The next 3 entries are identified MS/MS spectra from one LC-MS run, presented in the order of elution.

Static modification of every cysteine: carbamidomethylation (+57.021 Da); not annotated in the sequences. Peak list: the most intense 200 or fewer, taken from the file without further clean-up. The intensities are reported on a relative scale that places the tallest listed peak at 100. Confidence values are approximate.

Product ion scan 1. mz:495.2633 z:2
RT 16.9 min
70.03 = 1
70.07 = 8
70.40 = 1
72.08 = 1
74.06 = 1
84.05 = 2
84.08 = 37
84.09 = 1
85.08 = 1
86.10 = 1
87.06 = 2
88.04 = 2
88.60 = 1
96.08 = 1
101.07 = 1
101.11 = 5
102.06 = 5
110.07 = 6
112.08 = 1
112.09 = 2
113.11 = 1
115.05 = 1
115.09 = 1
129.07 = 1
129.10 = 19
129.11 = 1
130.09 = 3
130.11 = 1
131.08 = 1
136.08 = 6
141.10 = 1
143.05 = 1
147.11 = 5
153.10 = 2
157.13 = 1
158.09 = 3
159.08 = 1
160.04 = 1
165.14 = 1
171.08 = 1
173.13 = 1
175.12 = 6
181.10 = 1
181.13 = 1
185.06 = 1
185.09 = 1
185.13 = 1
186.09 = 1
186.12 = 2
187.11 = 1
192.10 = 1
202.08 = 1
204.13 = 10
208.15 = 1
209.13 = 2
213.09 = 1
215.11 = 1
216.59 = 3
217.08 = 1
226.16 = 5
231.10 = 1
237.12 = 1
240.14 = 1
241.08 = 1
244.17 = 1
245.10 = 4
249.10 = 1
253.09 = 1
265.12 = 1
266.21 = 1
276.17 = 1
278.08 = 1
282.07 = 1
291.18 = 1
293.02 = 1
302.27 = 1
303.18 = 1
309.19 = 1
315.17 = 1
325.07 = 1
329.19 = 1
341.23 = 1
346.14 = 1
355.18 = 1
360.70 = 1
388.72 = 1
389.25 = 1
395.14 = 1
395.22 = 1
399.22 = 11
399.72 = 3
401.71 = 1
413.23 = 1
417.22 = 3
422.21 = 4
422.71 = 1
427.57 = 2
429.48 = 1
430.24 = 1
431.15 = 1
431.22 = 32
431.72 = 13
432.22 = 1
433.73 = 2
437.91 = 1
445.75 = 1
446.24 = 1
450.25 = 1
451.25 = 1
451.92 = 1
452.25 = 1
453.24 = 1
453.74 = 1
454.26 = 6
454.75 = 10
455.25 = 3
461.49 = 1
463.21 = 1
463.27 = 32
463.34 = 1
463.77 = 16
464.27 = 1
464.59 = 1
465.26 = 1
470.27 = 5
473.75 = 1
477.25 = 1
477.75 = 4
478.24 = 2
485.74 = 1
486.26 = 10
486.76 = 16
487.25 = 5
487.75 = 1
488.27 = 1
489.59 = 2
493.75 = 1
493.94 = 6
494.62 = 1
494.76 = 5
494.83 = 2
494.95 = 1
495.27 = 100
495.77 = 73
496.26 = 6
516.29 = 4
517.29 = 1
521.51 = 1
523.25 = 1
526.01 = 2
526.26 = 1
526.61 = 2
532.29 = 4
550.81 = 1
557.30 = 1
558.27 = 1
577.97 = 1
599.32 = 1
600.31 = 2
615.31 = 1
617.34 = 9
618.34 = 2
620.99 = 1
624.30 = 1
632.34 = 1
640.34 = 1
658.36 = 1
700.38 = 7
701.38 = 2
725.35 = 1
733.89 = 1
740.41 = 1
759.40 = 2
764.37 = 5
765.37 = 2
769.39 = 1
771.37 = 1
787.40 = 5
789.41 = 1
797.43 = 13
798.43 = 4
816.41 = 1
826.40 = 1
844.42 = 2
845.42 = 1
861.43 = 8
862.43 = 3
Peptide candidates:
* KPM(+15.99)TVNAGR 99%
Modified residues: oxidation on M3
Bond coverage: 7 of 8
Organism: Ectocarpus siliculosus
Observed mass: 988.512 Da
Annotation: 495.27 precursor 2+, 495.77 precursor 2+ M+1, 84.08 immonium K-NH3, 463.27 precursor-CH4SO 2+, 431.22 y8 2+, 463.77 precursor-CH4SO 2+ M+1, 486.76 precursor-NH3 2+, 797.43 y8-CH4SO, 431.72 y8 2+ M+1, 399.22 y8-CH4SO 2+, 486.26 precursor-H2O 2+, 617.34 y6, 861.43 y8, 70.07 immonium P, 700.38 y7-CH4SO, 496.26 precursor 2+ M+2, 175.12 y1, 101.11 a1, 487.25 precursor-NH3 2+ M+1, 226.16 b2, 764.37 y7, 516.29 y5, 798.43 y8-CH4SO M+1, 422.21 y8-H2O 2+, 417.22 y4, 399.72 y8-CH4SO 2+ M+1, 862.43 y8 M+1, 158.09 y1-NH3, 87.06 immonium N, 618.34 y6 M+1, 112.09 immonium R-NH3, 209.13 b2-NH3, 701.38 y7-CH4SO M+1, 765.37 y7 M+1, 600.31 y6-NH3, 85.08 immonium K-NH3 M+1, 422.71 y8-H2O 2+ M+1, 464.27 precursor-CH4SO 2+ M+2, 208.15 b2-H2O, 355.18 b3-H2O, 303.18 y3, 487.75 precursor-NH3 2+ M+2, 309.19 b3-CH4SO, 315.17 internal TVN, 432.22 y8 2+ M+2, 517.29 y5 M+1, 346.14 internal PM(+15.99)T, 599.32 y6-H2O, 215.11 y2-NH3, 74.06 immonium T, 72.08 immonium V

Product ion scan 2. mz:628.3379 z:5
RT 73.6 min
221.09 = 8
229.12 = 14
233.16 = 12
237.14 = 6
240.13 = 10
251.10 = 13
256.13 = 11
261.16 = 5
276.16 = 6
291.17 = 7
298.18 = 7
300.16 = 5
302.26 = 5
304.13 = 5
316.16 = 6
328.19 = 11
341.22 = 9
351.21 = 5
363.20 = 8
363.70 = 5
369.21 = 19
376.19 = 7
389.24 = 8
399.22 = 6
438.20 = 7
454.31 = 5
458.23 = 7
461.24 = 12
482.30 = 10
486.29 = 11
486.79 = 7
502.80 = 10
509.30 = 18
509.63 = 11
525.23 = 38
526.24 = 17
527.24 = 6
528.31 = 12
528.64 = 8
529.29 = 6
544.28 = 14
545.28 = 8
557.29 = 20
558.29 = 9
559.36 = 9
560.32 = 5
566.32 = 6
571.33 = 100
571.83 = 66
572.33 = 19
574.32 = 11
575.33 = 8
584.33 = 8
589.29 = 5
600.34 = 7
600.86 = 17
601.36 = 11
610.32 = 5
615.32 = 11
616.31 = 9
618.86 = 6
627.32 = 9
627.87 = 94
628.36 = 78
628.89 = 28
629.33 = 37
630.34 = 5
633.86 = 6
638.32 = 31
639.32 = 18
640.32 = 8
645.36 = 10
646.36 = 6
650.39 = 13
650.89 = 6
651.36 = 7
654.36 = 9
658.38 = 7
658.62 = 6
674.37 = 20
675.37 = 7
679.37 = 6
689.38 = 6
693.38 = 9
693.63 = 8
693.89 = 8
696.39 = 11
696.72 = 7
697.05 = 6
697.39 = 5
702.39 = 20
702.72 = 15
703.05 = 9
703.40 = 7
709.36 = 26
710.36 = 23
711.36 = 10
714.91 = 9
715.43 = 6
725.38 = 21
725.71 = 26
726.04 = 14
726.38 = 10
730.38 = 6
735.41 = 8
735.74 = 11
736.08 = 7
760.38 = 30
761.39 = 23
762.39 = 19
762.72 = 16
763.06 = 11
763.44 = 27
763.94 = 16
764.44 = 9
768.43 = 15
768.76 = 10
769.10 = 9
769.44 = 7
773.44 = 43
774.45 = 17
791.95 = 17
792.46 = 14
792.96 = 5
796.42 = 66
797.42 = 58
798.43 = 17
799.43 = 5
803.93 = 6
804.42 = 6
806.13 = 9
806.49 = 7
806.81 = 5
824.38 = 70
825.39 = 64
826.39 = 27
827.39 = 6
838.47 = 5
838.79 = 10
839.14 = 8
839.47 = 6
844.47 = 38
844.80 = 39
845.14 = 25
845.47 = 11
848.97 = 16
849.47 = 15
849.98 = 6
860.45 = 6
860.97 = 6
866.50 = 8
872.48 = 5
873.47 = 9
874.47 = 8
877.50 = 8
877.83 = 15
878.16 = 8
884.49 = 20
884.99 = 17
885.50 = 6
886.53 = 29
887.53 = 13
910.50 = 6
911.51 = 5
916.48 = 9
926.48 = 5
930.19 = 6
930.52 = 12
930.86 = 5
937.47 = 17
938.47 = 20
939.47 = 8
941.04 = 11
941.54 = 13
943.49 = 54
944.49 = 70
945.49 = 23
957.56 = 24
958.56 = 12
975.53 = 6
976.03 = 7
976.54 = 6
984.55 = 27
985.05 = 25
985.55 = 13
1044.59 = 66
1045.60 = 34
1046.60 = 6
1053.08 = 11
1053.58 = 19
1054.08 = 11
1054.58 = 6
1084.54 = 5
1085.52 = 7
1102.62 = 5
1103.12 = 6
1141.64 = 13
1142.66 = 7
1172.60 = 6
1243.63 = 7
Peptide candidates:
* ADYGTVDIVVHSLANGPEVTKPLLETSRR 99%
Modified residues: none
Bond coverage: 17 of 28
Organism: Ectocarpus siliculosus
Observed mass: 3136.653 Da
Annotation: 844.80 y23 3+ M+1, 844.47 y23 3+, 763.44 y13 2+, 984.55 y18 2+, 845.14 y23 3+ M+2, 985.05 y18 2+ M+1, 884.49 y16 2+, 702.39 y19 3+, 1053.58 y19 2+ M+1, 509.30 y13 3+, 791.95 y14 2+, 884.99 y16 2+ M+1, 600.86 y10 2+, 848.97 y15 2+, 763.94 y13 2+ M+1, 849.47 y15 2+ M+1, 768.43 y21 3+, 702.72 y19 3+ M+1, 792.46 y14 2+ M+1, 650.39 y11 2+, 941.54 y17 2+ M+1, 985.55 y18 2+ M+2, 528.31 y14 3+, 1053.08 y19 2+, 601.36 y10 2+ M+1, 486.29 y8 2+, 509.63 y13 3+ M+1, 1054.08 y19 2+ M+2, 328.19 internal VDI, 735.74 y20 3+ M+1, 845.47 y23 3+ M+3, 941.04 y17 2+, 764.44 y13 2+ M+2, 703.05 y19 3+ M+2, 806.13 y22 3+, 714.91 y12 2+, 877.50 y24 3+, 735.41 y20 3+, 528.64 y14 3+ M+1, 486.79 y8 2+ M+1, 736.08 y20 3+ M+2, 976.03 y18-H2O 2+ M+1, 976.54 y18-H2O 2+ M+2, 566.32 y15 3+, 885.50 y16 2+ M+2, 650.89 y11 2+ M+1, 975.53 y18-H2O 2+, 849.98 y15 2+ M+2, 1103.12 y20 2+ M+1, 1054.58 y19 2+ M+3, 930.19 y26 3+, 316.16 y5-NH3 2+, 1102.62 y20 2+, 792.96 y14 2+ M+2
Likely also present: LPSAIVDAVLEK, charge 2, m/z 627.87; its peaks: 276.16 y2, 298.18 b3, 369.21 b4, 389.24 y3, 482.30 b5, 674.37 y6, 696.39 b7, 773.44 y7, 866.50 b9, 886.53 y8, 957.56 y9, 1044.59 y10, 1141.64 y11

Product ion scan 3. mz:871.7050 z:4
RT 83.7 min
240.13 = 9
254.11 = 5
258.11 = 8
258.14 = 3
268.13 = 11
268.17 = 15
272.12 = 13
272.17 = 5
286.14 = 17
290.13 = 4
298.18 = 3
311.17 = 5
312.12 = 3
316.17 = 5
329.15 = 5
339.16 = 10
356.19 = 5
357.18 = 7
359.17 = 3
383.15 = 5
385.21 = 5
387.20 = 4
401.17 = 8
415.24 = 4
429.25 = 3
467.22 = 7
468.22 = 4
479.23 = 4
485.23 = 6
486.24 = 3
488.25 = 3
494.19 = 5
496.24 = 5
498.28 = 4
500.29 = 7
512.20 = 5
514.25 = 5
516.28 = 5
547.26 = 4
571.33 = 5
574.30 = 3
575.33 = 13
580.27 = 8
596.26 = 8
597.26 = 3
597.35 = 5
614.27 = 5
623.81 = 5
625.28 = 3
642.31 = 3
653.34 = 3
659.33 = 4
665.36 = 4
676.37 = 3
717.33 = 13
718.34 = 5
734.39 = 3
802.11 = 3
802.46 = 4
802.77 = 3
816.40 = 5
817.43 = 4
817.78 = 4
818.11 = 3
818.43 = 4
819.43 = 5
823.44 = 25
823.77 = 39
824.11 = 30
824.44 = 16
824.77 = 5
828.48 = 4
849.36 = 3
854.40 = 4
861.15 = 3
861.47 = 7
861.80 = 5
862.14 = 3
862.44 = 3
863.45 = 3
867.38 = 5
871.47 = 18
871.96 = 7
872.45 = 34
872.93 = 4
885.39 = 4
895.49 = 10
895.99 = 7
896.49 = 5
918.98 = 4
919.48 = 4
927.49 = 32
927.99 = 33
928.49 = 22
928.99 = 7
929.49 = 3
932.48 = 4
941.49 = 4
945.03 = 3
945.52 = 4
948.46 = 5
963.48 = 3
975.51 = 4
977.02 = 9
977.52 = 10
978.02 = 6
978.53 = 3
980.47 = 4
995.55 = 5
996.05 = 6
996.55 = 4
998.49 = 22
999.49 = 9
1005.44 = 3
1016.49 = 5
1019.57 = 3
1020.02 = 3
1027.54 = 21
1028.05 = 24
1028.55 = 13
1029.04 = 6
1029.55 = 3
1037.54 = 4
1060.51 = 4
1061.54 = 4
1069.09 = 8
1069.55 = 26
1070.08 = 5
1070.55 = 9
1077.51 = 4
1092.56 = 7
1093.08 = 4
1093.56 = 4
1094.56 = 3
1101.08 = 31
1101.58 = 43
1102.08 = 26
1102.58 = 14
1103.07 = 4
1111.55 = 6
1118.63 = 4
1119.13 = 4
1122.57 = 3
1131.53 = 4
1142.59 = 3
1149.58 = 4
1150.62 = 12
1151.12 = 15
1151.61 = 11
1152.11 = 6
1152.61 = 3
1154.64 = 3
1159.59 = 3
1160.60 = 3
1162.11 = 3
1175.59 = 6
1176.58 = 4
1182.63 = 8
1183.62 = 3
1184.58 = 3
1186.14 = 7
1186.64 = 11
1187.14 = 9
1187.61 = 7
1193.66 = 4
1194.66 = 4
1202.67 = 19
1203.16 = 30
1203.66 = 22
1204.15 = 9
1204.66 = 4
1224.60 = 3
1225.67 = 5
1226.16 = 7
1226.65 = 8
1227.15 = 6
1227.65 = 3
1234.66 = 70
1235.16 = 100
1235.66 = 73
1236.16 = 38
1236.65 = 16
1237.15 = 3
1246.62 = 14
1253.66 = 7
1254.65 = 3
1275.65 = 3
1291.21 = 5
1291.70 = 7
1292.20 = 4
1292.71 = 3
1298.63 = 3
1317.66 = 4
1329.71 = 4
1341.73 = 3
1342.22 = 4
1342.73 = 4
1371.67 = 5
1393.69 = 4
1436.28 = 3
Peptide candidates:
* EGVAQESTTLPAVFTVPIRPDVVNFVHTNM(+15.99)AK 99%
Modified residues: oxidation on M30
Bond coverage: 20 of 31
Organism: Ectocarpus siliculosus
Observed mass: 3482.791 Da
Annotation: 1235.16 y22 2+ M+1, 1234.66 y22 2+, 1101.58 y19 2+ M+1, 823.77 y22 3+ M+1, 927.99 y16 2+ M+1, 927.49 y16 2+, 1101.08 y19 2+, 824.11 y22 3+ M+2, 1102.08 y19 2+ M+2, 823.44 y22 3+, 1028.05 y18 2+ M+1, 928.49 y16 2+ M+2, 1027.54 y18 2+, 286.14 b3, 824.44 y22 3+ M+3, 268.17 internal PAV, 1151.12 y20 2+ M+1, 1102.58 y19 2+ M+3, 1028.55 y18 2+ M+2, 272.12 internal STT-H2O, 717.33 y6, 1150.62 y20 2+, 268.13 b3-H2O, 1151.61 y20 2+ M+2, 1186.64 y21 2+ M+1, 339.16 b4-H2O, 895.49 y16-CH4SO 2+, 977.52 y17 2+ M+1, 977.02 y17 2+, 1187.14 y21 2+ M+2, 258.11 internal QE, 596.26 b6-H2O, 580.27 y5, 467.22 b5-H2O, 895.99 y16-CH4SO 2+ M+1, 357.18 b4, 1186.14 y21 2+, 928.99 y16 2+ M+3, 1291.70 y23 2+ M+1, 1092.56 y19-NH3 2+, 1029.04 y18 2+ M+3, 996.05 y18-CH4SO 2+ M+1, 485.23 b5, 1152.11 y20 2+ M+3, 978.02 y17 2+ M+2, 995.55 y18-CH4SO 2+, 718.34 y6 M+1, 516.28 y5-CH4SO, 1016.49 b10, 896.49 y16-CH4SO 2+ M+2, 329.15 internal AQE, 356.19 internal GVAQ, 1291.21 y23 2+, 1225.67 y22-H2O 2+, 614.27 b6, 816.40 y7, 1292.20 y23 2+ M+2, 290.13 internal STT, 885.39 b9-H2O, 996.55 y18-CH4SO 2+ M+2, 918.98 y16-NH3 2+, 919.48 y16-NH3 2+ M+1, 1077.51 y9, 479.23 y4, 653.34 y6-CH4SO, 1341.73 y24 2+, 1292.71 y23 2+ M+3, 734.39 y19 3+, 359.17 y6 2+, 298.18 internal TVP, 1275.65 y11, 258.14 a3, 963.48 y8, 978.53 y17 2+ M+3, 1184.58 b12, 597.26 b6-NH3
Likely also present: HVPAAVPGVM(+15.99)FLSGGMSEEEASINLNLM(+15.99)NSTPR, charge 4, m/z 872.67; its peaks: 272.17 y2, 574.30 y5, 575.33 b6, 948.46 y8, 975.51 b10, 1061.54 y9, 1122.57 b11, 1175.59 y10, 1235.66 b12

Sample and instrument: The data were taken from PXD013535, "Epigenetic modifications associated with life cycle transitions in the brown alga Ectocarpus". Source organism: Ectocarpus siliculosus. Sample details: strain: Ec32; material: histones from isolated nuclei; extract: acid-extracted histones, SDS-PAGE gel band, protease digest. Protease for the digest: trypsin. Spectra were acquired by HCD fragmentation; the instrument was Q Exactive HF-X.